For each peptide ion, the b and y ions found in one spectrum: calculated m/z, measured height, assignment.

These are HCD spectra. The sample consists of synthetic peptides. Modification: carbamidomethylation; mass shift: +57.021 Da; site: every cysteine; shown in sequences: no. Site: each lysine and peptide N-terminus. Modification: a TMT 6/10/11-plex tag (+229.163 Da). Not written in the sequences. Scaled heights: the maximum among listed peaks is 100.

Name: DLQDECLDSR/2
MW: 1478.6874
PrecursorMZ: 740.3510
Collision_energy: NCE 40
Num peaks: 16
175.119 17 y1
262.151 100 y2
345.197 34 b1
377.178 2 y3
458.281 12 b2
490.262 2 y4
586.340 10 b3
650.293 5 y5
701.367 24 b4
779.335 10 y6
830.409 9 b5
894.362 2 y7
990.440 4 b6
1022.421 1 y8
1135.505 5 y9
1218.551 3 b8

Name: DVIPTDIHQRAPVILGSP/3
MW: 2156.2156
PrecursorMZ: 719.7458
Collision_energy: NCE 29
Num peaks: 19
116.071 84 y1
203.103 36 y2
260.124 6 y3
345.197 7 b1
373.208 3 y4
444.266 9 b2
557.350 27 b3
560.814 5 b8 2+
624.843 4 b9 2+
702.893 9 b10 2+
738.412 19 b11 2+
786.938 3 b12 2+
836.473 85 b13 2+
870.477 25 b6
893.015 100 b14 2+
949.557 56 b15 2+
978.067 59 b16 2+
983.561 8 b7
1021.583 48 b17 2+

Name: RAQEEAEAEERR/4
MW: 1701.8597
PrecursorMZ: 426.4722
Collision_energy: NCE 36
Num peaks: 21
166.114 42 y2 2+
175.119 68 y1
193.639 8 b1 2+
229.158 4 b2 2+
230.635 100 y3 2+
330.675 56 y5 2+
331.220 8 y2
357.708 23 b4 2+
395.196 11 y6 2+
422.230 61 b5 2+
430.715 48 y7 2+
457.308 13 b2
457.748 47 b6 2+
495.236 21 y8 2+
510.257 10 b11 3+
522.270 91 b7 2+
557.788 33 b8 2+
559.757 12 y9 2+
622.309 41 b9 2+
686.831 6 b10 2+
914.489 5 b6

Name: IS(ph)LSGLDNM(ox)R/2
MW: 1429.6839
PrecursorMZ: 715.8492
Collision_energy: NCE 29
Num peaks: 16
175.119 36 y1
322.154 6 y2
343.254 71 b1
436.197 100 y3
510.253 21 b2
551.224 7 y4
623.337 9 b3
664.308 5 y5
721.330 15 y6
767.390 3 b5
808.362 18 y7
880.474 7 b6
921.446 23 y8
995.501 27 b7
1088.444 4 y9
1109.544 3 b8

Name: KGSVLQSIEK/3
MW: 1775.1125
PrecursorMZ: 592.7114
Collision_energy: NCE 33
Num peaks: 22
294.218 3 b1 2+
309.705 2 y3 2+
322.728 2 b2 2+
366.244 16 b3 2+
376.276 26 y1
415.779 47 b4 2+
417.250 3 y5 2+
472.321 69 b5 2+
505.318 51 y2
536.350 100 b6 2+
579.866 66 b7 2+
618.402 28 y3
636.408 21 b8 2+
700.929 15 b9 2+
705.434 42 y4
731.482 2 b3
830.550 5 b4
833.493 15 y5
943.634 6 b5
946.577 7 y6
1045.646 1 y7
1071.693 2 b6

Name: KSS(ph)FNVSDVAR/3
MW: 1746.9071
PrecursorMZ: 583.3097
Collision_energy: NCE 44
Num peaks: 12
175.119 100 y1
246.156 11 y2
294.218 13 b1 2+
337.734 8 b2 2+
345.224 99 y3
460.251 6 y4
547.283 15 y5
587.428 4 b1
646.352 8 y6
760.395 4 y7
907.463 5 y8
988.527 2 b4

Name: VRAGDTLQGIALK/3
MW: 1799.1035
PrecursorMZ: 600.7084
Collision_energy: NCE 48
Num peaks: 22
243.174 7 b2 2+
307.203 4 b4 2+
329.239 15 b1
364.716 100 b5 2+
376.276 66 y1
415.240 16 b6 2+
471.782 6 b7 2+
485.340 4 b2
489.360 30 y2
535.811 14 b8 2+
560.397 34 y3
564.322 11 b9 2+
613.398 3 b4
620.864 1 b10 2+
673.481 3 y4
728.425 27 b5
730.502 7 y5
829.473 6 b6
858.561 1 y6
942.557 5 b7
1070.616 2 b8
1127.637 4 b9